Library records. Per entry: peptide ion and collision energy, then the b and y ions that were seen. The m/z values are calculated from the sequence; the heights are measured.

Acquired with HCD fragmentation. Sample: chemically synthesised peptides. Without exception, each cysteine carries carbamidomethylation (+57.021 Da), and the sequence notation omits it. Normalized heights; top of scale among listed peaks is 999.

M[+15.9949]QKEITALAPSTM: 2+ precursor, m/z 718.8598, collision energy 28
{150.058, 50} [y1]
{251.106, 190} [y2]
{276.101, 30} [b2]
{338.138, 40} [y3]
{404.196, 20} [b3]
{409.707, 40} [b7^2]
{435.191, 999} [y4]
{466.250, 70} [b8^2]
{501.768, 100} [b9^2]
{506.228, 230} [y5]
{533.239, 30} [b4]
{550.294, 30} [b10^2]
{644.334, 10} [b12^2]
{646.323, 50} [b5]
{690.349, 20} [y7]
{747.371, 30} [b6]
{818.408, 100} [b7]
{931.492, 190} [b8]
{1002.529, 679} [b9]
{1186.614, 30} [b11]

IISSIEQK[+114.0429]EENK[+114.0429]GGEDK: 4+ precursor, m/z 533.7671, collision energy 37
{147.113, 280} [y1]
{227.175, 270} [b2]
{262.140, 480} [y2]
{314.207, 40} [b3]
{374.185, 20} [y6^2]
{391.182, 70} [y3]
{401.239, 40} [b4]
{431.207, 20} [y7^2]
{448.204, 230} [y4]
{505.225, 999} [y5]
{681.318, 150} [y10^2]
{745.348, 30} [y11^2]
{747.363, 230} [y6]
{809.869, 70} [y12^2]
{861.406, 210} [y7]
{866.411, 30} [y13^2]
{990.449, 210} [y8]
{1119.491, 260} [y9]
{1361.629, 80} [y10]

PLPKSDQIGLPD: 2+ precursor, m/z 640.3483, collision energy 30
{211.144, 80} [b2]
{231.098, 999} [y2]
{344.182, 20} [y3]
{468.761, 40} [b9^2]
{525.303, 20} [b10^2]
{766.409, 20} [b7]
{879.493, 40} [b8]
{936.515, 110} [b9]
{1049.599, 310} [b10]
{1069.552, 70} [y10]

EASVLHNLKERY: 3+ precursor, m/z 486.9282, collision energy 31
{182.081, 50} [y1]
{201.087, 90} [b2]
{298.164, 20} [y4^2]
{338.182, 50} [y2]
{354.706, 30} [y5^2]
{411.727, 100} [y6^2]
{467.225, 150} [y3]
{480.257, 969} [y7^2]
{536.799, 999} [y8^2]
{586.333, 190} [y9^2]
{595.320, 120} [y4]
{629.849, 460} [y10^2]
{639.352, 20} [b11^2]
{665.367, 80} [y11^2]
{708.404, 70} [y5]
{822.447, 200} [y6]
{959.506, 50} [y7]
{1072.590, 20} [y8]

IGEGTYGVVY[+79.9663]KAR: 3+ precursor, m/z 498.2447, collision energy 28
{171.113, 140} [b2]
{175.119, 60} [y1]
{246.156, 20} [y2]
{358.678, 60} [y5^2]
{408.212, 20} [y6^2]
{436.723, 60} [y7^2]
{518.255, 150} [y8^2]
{568.779, 90} [y9^2]
{597.289, 310} [y10^2]
{617.281, 170} [y4]
{661.811, 80} [y11^2]
{678.309, 20} [b7]
{690.321, 999} [y12^2]
{716.349, 280} [y5]
{815.418, 90} [y6]
{872.439, 290} [y7]
{1035.502, 130} [y8]
{1193.571, 20} [y10]

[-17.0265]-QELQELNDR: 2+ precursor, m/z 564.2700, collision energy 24
{175.119, 999} [y1]
{290.146, 110} [y2]
{354.166, 260} [b3]
{387.691, 170} [y6^2]
{404.189, 400} [y3]
{444.233, 180} [y7^2]
{482.225, 170} [b4]
{517.273, 470} [y4]
{611.267, 220} [b5]
{646.315, 639} [y5]
{724.351, 40} [b6]
{774.374, 160} [y6]

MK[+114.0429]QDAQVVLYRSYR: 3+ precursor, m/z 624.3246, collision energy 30
{175.119, 30} [y1]
{374.186, 60} [b2]
{429.235, 10} [y6^2]
{478.769, 10} [y7^2]
{502.244, 30} [b3]
{528.303, 20} [y8^2]
{581.315, 50} [y4]
{592.333, 40} [y9^2]
{627.851, 230} [y10^2]
{685.365, 320} [y11^2]
{749.394, 999} [y12^2]
{870.463, 130} [y13^2]

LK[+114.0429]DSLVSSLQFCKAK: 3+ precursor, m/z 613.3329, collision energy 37
{147.113, 280} [y1]
{218.150, 260} [y2]
{327.176, 40} [y5^2]
{346.245, 260} [y3]
{356.229, 110} [b2]
{429.240, 40} [b7^2]
{447.747, 30} [y7^2]
{471.256, 180} [b3]
{491.263, 50} [y8^2]
{506.276, 539} [y4]
{534.779, 80} [y9^2]
{558.288, 320} [b4]
{584.313, 70} [y10^2]
{653.344, 969} [y5]
{671.372, 999} [b5]
{684.371, 30} [y12^2]
{770.441, 220} [b6]
{781.403, 490} [y6]
{857.473, 80} [b7]
{894.487, 240} [y7]
{944.505, 100} [b8]
{981.519, 210} [y8]
{1068.551, 629} [y9]
{1167.619, 150} [y10]

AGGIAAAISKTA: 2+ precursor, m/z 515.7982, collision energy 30
{129.066, 200} [b2]
{186.087, 320} [b3]
{191.103, 290} [y2]
{299.171, 559} [b4]
{319.198, 250} [y3]
{370.208, 330} [b5]
{406.230, 589} [y4]
{441.246, 340} [b6]
{512.283, 240} [b7]
{519.314, 360} [y5]
{590.351, 619} [y6]
{625.367, 200} [b8]
{661.388, 679} [y7]
{732.425, 999} [y8]

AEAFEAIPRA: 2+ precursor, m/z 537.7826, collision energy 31
{201.087, 869} [b2]
{246.156, 20} [y2]
{272.124, 480} [b3]
{343.209, 490} [y3]
{402.224, 40} [y7^2]
{419.193, 100} [b4]
{456.293, 300} [y4]
{527.330, 869} [y5]
{548.235, 20} [b5]
{619.272, 30} [b6]
{656.373, 999} [y6]
{803.441, 659} [y7]
{874.478, 739} [y8]
{985.510, 30} [b9]
{1003.521, 20} [y9]